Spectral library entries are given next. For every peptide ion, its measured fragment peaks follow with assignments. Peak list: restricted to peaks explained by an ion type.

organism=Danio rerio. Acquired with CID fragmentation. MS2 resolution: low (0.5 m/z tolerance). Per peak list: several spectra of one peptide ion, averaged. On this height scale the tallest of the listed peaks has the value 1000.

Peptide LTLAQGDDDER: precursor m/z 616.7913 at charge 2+
304.00; 280 [y2]
381.20; 122 [b4-H2O]
399.20; 131 [b4]
417.60; 178 [y7²⁺]
509.80; 217 [y9²⁺]
534.20; 187 [y4]
560.20; 103 [y10²⁺]
607.80; 437 [p-H2O²⁺]
649.20; 143 [y5]
706.20; 1000 [y6]
707.20; 369 [y6 iso1]
834.40; 305 [y7]
905.40; 361 [y8]
929.40; 247 [b9]
930.40; 93 [b9 iso1]
1018.40; 285 [y9]
1019.40; 138 [y9 iso1]
Confidence: high, 99%

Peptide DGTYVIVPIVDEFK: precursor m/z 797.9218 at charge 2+
419.40; 52 [b4-H2O]
518.40; 250 [b5-H2O]
536.40; 286 [b5]
537.40; 65 [b5 iso1]
538.40; 60 [y4]
631.40; 93 [b6-H2O]
637.40; 52 [y5]
649.40; 326 [b6]
650.40; 173 [b6 iso1]
748.60; 327 [b7]
749.40; 147 [b7 iso1]
789.00; 160 [p-H2O²⁺]
847.60; 1000 [y7]
848.60; 469 [y7 iso1]
946.60; 758 [y8]
947.60; 467 [y8 iso1]
1057.80; 31 [b10]
1059.80; 601 [y9]
1060.80; 411 [y9 iso1]
1158.80; 182 [y10]
1159.80; 130 [y10 iso1]
1321.80; 72 [y11]
Confidence: high, 99%

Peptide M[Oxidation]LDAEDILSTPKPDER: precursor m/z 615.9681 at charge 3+
233.00; 113 [a2]
261.00; 89 [b2]
304.00; 453 [y2]
376.20; 84 [b3]
521.80; 107 [y9²⁺]
578.40; 52 [y10²⁺]
610.20; 155 [p-H2O³⁺]
626.40; 64 [y5-H2O]
635.80; 158 [y11²⁺]
700.40; 163 [y12²⁺]
736.00; 333 [y13²⁺]
771.80; 208 [b14²⁺]
793.40; 1000 [y14²⁺]
850.40; 119 [y15²⁺]
917.40; 56 [b8]
Confidence: high, 99%

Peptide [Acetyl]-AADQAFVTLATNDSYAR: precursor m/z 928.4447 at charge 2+
409.20; 218 [y3]
496.40; 120 [y4]
499.20; 185 [b5]
611.40; 210 [y5]
646.40; 153 [b6]
725.40; 443 [y6]
726.40; 177 [y6 iso1]
745.40; 264 [b7]
746.40; 110 [b7 iso1]
808.40; 91 [y7-H2O]
826.40; 622 [y7]
827.40; 292 [y7 iso1]
846.40; 118 [b8]
879.40; 110 [y8-H2O]
897.40; 582 [y8]
898.40; 287 [y8 iso1]
919.40; 1000 [p-H2O²⁺]
941.60; 455 [b9-H2O]
942.60; 275 [b9-H2O iso1]
959.60; 116 [b9]
1010.60; 128 [y9]
1030.60; 384 [b10]
1031.60; 223 [b10 iso1]
1111.60; 242 [y10]
1112.60; 127 [y10 iso1]
1131.60; 342 [b11]
1132.60; 155 [b11 iso1]
1210.60; 101 [y11]
1447.60; 199 [b14]
1592.80; 236 [b15-H2O]
1593.80; 207 [b15-H2O iso1]
1610.80; 122 [b15]
1681.80; 128 [b16]
1682.80; 114 [b16 iso1]
Confidence: high, 99%